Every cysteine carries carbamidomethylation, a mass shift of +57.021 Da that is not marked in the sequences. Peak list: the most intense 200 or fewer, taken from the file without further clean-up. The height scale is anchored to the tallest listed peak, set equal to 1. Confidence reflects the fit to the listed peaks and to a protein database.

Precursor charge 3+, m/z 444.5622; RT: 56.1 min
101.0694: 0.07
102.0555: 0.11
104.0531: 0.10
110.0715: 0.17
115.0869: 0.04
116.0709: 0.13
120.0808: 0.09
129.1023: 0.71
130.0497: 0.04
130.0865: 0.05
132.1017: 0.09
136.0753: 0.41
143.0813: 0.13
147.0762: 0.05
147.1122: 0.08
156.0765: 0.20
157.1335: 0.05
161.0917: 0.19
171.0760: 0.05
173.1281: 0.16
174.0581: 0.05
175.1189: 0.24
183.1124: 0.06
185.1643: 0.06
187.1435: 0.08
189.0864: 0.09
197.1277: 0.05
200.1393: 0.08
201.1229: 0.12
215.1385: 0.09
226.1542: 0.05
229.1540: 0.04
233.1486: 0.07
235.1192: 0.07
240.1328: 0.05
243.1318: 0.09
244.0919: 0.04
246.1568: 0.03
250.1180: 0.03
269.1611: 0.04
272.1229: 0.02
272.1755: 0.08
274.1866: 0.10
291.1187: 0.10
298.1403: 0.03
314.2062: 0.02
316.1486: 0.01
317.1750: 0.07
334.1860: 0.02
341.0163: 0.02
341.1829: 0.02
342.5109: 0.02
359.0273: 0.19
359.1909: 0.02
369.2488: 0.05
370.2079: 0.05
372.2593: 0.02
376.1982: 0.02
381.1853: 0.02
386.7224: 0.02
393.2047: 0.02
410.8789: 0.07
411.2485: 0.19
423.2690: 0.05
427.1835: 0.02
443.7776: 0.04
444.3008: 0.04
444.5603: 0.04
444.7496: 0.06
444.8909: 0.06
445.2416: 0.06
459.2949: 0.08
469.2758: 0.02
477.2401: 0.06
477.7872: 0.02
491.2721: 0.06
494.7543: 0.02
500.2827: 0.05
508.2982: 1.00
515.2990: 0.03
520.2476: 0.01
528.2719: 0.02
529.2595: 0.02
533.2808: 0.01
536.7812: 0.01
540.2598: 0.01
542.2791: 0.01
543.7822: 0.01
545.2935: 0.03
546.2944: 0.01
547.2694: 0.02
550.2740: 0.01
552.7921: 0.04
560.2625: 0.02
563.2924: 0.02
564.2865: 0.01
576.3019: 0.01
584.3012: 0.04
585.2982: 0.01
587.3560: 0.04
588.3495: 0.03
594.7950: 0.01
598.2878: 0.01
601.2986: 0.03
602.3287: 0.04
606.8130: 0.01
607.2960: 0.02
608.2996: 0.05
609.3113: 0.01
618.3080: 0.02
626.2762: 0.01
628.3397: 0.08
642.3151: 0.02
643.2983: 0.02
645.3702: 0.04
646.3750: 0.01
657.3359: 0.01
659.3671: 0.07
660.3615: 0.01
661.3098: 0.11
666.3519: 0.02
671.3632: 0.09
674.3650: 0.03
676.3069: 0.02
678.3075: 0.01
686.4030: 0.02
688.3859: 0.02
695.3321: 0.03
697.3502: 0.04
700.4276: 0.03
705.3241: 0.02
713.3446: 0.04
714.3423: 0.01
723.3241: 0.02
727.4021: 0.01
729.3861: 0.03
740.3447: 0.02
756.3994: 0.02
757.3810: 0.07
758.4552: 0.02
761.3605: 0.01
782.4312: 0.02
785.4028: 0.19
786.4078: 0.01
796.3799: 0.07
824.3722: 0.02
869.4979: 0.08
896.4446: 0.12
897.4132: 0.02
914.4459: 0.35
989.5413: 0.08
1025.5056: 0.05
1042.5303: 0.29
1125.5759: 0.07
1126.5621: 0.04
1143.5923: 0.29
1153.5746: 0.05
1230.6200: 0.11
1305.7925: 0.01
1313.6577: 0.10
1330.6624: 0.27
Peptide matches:
* TSTKENYPHVR, 99%
Modifications: none; Formula: C57H90N18O19; Theoretical neutral mass: 1330.6630 Da; Precursor mass error: +1.4 ppm; Matched intensity: 44%; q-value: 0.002; Taxon: Mus musculus
Ions assigned: 508.2982 (y_4); 136.0753 (imm Y); 914.4459 (y_7); 1042.5303 (y_8); 1143.5923 (y_9); 175.1189 (y_1); 411.2485 (y_3); 785.4028 (y_6); 161.0917 (a_2); 110.0715 (imm H); 896.4446 (y_7-H2O); 661.3098 (b_6); 1230.6200 (y_10); 102.0555 (imm E); 274.1866 (y_2); 189.0864 (b_2); 671.3632 (y_5); 796.3799 (a_7); 235.1192 (int. PH); 1125.5759 (y_9-H2O); 410.8789 (y_10^3+); 491.2721 (y_4-NH3); 1025.5056 (y_8-NH3); 171.0760 (b_2-H2O); 244.0919 (int. EN); 1126.5621 (y_9-NH3); 444.5603 (parent^3+); 547.2694 (b_5); 359.1909 (int. TKE); 563.2924 (y_9-H2O^2+); 272.1229 (b_3-H2O); 897.4132 (y_7-NH3); 334.1860 (int. PHV); 393.2047 (y_6^2+); 643.2983 (b_6-H2O); 529.2595 (b_5-H2O); 341.1829 (int. TKE-H2O); 607.2960 (y_10-NH3^2+); 824.3722 (b_7); 606.8130 (y_10-H2O^2+); 786.4078 (y_6 iso1)

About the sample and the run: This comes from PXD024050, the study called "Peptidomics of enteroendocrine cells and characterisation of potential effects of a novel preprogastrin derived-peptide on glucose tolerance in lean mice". The sample originates from Mus musculus. The analysis was done without digesting the sample with a protease. Acquired on Q Exactive.